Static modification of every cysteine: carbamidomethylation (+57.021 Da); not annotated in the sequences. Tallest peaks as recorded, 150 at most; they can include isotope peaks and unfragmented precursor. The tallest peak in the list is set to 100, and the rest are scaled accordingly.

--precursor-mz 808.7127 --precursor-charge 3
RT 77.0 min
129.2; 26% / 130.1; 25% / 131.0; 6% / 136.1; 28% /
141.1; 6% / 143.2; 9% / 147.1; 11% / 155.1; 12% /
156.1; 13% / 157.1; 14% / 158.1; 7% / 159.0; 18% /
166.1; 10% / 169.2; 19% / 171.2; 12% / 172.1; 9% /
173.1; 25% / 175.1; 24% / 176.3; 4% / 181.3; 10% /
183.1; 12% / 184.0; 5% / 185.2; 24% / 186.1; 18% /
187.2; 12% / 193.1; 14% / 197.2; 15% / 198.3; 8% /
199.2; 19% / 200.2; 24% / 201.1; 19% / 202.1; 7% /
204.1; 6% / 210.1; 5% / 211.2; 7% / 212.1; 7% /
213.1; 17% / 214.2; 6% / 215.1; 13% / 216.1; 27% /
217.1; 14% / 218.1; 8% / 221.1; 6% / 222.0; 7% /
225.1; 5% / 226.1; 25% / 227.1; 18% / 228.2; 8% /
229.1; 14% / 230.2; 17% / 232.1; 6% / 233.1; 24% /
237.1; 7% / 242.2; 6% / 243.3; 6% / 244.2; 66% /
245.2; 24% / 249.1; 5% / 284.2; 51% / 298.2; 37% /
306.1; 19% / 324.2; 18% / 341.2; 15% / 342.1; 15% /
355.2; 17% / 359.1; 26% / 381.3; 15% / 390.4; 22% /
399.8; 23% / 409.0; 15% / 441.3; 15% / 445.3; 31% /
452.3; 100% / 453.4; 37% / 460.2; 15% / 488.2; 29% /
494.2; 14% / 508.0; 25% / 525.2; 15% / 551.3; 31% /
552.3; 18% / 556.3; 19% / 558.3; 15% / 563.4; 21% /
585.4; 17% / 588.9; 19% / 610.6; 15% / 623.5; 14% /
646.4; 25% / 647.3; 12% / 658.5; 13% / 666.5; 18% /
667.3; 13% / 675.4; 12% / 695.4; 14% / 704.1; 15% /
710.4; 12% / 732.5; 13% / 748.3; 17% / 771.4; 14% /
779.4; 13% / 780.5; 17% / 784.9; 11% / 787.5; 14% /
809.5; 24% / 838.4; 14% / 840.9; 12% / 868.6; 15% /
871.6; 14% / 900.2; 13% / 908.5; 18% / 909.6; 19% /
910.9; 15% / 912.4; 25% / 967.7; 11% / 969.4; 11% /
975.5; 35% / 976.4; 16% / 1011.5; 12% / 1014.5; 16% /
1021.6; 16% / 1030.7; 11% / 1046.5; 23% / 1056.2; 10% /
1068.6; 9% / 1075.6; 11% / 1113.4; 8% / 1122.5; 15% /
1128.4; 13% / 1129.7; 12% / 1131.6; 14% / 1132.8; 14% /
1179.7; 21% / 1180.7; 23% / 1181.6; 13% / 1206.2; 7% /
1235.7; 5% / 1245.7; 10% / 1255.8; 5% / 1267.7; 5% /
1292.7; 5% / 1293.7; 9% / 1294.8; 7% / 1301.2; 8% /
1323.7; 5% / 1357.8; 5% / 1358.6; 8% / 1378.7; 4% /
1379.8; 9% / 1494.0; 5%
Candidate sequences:
1. NEDEPAEM[Oxidation]LSIGDVEIDVPAHK	99%
Elemental formula: C102H162N26O40S
Calculated mass: 2423.1162 Da
Mass error: +0.0 ppm
Explained intensity: 25%
Cleavages seen: 15 of 21
Source protein: DNA-binding response regulator MtrA (mtrA, A0QTK2)
Order taken from the database: N1-E2, P5-L9, D13-V14
Peak assignments: 147.1 = y1 +K | 284.2 = y2 +H | 355.2 = y3 +A | 452.3 = y4 +P | 551.3 = y5 +V | 666.5 = y6 +D | 779.4 = y7 +I | 390.4 = y7++ | 908.5 = y8 +E | 1122.5 = y10 +DV | 1179.7 = y11 +G | 1292.7 = y12 +I | 1379.8 = y13 +S | 244.2 = b2 +NE | 359.1 = b3 +D | 488.2 = b4 +E | 623.5 = b11++ | 129.2 = y1-H2O | 226.1 = b2-H2O | 216.1 = a2 | 460.2 = a4 | 453.4 = y4 M+1

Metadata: Source species: Mycolicibacterium smegmatis. The sample: material: whole cells; medium: Middlebrook 7H9; time: mid-exponential phase (OD600 0.8); genotype: wild type. Proteins were digested with trypsin. These spectra were measured on Orbitrap Fusion. The fragment scans are low resolution (about ±0.5 m/z).